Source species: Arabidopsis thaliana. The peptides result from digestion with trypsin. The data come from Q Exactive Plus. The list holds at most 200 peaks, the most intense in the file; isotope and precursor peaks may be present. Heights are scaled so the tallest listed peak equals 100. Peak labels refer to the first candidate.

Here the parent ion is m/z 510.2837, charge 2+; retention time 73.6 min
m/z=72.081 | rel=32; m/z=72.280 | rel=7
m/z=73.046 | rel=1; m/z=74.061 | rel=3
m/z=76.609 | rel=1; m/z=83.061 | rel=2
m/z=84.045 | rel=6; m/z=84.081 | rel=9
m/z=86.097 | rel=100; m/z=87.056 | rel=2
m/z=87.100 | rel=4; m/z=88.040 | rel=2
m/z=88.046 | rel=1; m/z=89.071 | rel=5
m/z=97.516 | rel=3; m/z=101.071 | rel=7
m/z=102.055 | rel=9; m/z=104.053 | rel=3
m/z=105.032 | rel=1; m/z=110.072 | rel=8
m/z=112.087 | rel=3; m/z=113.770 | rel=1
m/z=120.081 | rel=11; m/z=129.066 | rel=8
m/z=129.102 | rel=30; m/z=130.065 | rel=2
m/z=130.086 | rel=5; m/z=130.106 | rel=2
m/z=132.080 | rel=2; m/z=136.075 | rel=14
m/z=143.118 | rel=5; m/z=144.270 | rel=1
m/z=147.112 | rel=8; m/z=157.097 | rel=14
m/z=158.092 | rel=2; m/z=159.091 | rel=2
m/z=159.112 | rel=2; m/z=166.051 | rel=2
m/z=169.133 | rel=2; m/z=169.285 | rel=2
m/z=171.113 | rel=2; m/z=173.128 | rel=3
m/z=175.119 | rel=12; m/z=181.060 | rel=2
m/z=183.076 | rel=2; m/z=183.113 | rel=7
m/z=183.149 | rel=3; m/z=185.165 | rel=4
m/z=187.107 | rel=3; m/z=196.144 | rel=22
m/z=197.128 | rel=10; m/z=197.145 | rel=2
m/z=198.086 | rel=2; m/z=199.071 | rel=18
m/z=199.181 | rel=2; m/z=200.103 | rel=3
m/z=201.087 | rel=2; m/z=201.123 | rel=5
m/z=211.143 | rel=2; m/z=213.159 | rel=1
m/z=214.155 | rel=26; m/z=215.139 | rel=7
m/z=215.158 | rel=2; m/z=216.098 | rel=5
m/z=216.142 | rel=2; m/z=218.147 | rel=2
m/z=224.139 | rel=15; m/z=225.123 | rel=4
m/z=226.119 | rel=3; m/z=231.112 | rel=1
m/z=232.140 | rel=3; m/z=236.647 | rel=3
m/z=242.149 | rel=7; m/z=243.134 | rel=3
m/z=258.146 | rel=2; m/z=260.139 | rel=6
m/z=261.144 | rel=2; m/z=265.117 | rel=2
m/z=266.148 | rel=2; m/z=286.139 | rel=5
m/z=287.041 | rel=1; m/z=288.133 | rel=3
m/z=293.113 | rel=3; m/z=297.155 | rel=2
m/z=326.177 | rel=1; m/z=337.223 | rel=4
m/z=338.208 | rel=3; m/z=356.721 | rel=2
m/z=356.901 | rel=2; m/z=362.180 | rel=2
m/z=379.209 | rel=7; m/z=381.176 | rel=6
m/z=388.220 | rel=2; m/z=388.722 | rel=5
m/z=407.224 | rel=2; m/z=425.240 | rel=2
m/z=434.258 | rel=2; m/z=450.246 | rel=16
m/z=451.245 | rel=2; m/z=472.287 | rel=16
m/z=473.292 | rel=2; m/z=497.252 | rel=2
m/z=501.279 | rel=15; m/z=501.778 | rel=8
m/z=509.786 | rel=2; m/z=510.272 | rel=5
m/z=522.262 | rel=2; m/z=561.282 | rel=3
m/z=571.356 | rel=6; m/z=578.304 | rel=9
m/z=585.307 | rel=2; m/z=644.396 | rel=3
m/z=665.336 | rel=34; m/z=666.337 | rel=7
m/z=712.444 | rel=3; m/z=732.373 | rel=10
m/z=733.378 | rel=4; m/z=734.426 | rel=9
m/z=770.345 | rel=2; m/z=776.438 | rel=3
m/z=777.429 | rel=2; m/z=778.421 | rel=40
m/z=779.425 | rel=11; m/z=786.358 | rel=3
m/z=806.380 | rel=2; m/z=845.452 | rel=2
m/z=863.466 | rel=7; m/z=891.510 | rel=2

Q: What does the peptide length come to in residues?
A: The peptide has 9 residues.

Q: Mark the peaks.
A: 86.097 L/I immonium, 778.421 y7, 665.336 y6, 214.155 a2, 450.246 y4, 501.279 p-H2O^2, 224.139 b2-H2O, 175.119 y1, 120.081 F immonium, 779.425 y7 13C, 578.304 y5, 501.778 p-H2O^2 13C, 183.113 internal-IS-H2O, 242.149 b2, 379.209 y3, 101.071 a1, 666.337 y6 13C, 84.045 Q-NH3 immonium, 216.098 internal-SQ, 201.123 internal-IS, 87.100 L/I immonium 13C, 225.123 b2-NH3, 337.223 b3-H2O, 232.140 y2, 338.208 b3-NH3, 173.128 internal-IS-CO, 112.087 R-NH3 immonium, 200.103 internal-QA, 561.282 y5-NH3, 845.452 b8, 891.510 y8, 198.086 internal-SQ-H2O, 215.158 a2 13C, 451.245 y4 13C, 425.240 b4-NH3, 362.180 y3-NH3, 158.092 y1-NH3

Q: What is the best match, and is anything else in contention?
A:
1. QIISQAFGR [0.99]

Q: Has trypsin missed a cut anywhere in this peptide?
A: Zero missed sites.